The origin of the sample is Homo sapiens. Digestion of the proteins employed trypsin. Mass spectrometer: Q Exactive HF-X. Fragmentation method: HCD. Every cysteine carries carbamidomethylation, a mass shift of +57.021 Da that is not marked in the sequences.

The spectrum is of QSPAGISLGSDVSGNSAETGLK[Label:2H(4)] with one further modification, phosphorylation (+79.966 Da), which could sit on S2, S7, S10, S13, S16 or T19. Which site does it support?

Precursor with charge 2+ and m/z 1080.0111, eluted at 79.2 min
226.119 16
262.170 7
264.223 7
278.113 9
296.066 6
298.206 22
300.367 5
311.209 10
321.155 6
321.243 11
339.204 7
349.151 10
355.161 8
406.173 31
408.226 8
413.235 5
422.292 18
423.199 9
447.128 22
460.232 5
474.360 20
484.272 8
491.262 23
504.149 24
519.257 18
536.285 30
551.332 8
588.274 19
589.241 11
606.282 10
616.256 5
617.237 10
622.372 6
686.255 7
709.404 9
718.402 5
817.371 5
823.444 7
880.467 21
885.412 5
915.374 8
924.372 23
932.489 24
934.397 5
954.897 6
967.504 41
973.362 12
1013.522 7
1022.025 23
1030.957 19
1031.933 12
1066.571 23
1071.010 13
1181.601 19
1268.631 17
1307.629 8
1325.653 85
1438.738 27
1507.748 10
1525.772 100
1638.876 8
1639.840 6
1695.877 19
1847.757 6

Agreement with y20++ at 932.489, y16 at 1525.772 and y18 at 1695.877 is found for S2 but not for S7. Modification at S2 explains y14 at 1325.653, y15 at 1438.738 and y16 at 1525.772; modification at S10 does not. The ions y10 at 967.504, y14 at 1325.653 and y16 at 1525.772 fit S2 and not S13. S2 bears the modification, and the peptide is QS[Phospho]PAGISLGSDVSGNSAETGLK[Label:2H(4)].

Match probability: 99%
Peak identities: 1525.772 (y16) | 1325.653 (y14) | 967.504 (y10) | 536.285 (b6-H3PO4) | 1438.738 (y15) | 932.489 (y20++) | 504.149 (b5-NH3) | 1066.571 (y11) | 447.128 (b4-NH3) | 880.467 (y9) | 1695.877 (y18) | 1181.601 (y12) | 422.292 (y4) | 1268.631 (y13) | 226.119 (internal PAG) | 1071.010 (p-H2O++) | 321.243 (y3) | 617.237 (b6-NH3) | 1507.748 (y16-H2O) | 709.404 (y7) | 423.199 (b5-H3PO4) | 551.332 (y5) | 1307.629 (y14-H2O) | 823.444 (y8) | 339.204 (internal PAGI) | 264.223 (y2) | 622.372 (y6) | 296.066 (b2) | 616.256 (b6-H2O)